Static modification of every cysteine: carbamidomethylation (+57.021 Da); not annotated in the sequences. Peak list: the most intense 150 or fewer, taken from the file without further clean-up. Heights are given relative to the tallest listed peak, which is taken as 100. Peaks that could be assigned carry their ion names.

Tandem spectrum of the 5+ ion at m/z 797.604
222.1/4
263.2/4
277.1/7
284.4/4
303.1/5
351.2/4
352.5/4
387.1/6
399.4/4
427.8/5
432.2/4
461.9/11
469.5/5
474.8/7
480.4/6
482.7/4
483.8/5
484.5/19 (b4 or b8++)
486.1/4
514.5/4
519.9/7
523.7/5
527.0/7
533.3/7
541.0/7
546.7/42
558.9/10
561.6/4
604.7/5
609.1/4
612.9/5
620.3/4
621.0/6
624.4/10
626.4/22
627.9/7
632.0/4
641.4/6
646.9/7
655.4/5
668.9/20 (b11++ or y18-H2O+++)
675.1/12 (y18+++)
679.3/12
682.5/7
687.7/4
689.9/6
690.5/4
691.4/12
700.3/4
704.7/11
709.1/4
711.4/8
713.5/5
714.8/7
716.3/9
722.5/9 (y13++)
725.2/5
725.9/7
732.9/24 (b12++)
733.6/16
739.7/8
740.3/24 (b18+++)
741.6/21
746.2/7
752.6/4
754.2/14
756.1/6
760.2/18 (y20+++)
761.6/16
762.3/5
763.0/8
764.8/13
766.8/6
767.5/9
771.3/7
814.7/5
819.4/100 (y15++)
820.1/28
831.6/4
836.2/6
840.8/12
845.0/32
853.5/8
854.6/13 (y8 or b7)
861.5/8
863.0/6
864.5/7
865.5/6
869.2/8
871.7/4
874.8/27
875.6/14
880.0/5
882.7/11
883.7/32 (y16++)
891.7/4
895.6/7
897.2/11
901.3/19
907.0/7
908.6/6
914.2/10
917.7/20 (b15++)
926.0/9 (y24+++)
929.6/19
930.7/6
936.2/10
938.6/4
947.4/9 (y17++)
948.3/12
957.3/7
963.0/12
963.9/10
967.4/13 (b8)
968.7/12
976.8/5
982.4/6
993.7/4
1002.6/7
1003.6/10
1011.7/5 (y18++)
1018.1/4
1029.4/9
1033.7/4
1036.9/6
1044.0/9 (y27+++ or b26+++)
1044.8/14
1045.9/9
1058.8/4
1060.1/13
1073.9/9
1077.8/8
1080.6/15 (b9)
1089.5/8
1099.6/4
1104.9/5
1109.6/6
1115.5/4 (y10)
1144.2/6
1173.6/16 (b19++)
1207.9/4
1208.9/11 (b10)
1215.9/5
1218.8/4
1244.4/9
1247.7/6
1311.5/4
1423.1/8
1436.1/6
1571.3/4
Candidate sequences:
1. RAQQEQLLLQKQLQQQQQQPPSQLCTAPASSHER with an M+1 precursor	70%
2. RAQQEQLLLQKQLQQQQQQPPSQ[Deamidated]LCTAPASSHER	5%
Deamidation and a 13C precursor both add about 1 Da.
Observed mass: 3982.984 Da (M+1 peak)

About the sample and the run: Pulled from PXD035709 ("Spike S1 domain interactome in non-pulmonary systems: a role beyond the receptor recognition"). organism=Homo sapiens. The sample: strain: HK-2 (kidney); material: cell membrane protein extract; treatment: pre-clearing control (naked protein G beads); extract: protein G bead eluate (5% SDS). Protease: trypsin. MS/MS on LTQ, fragmentation by CID. Fragments were measured at unit resolution, so match them within 0.5 m/z.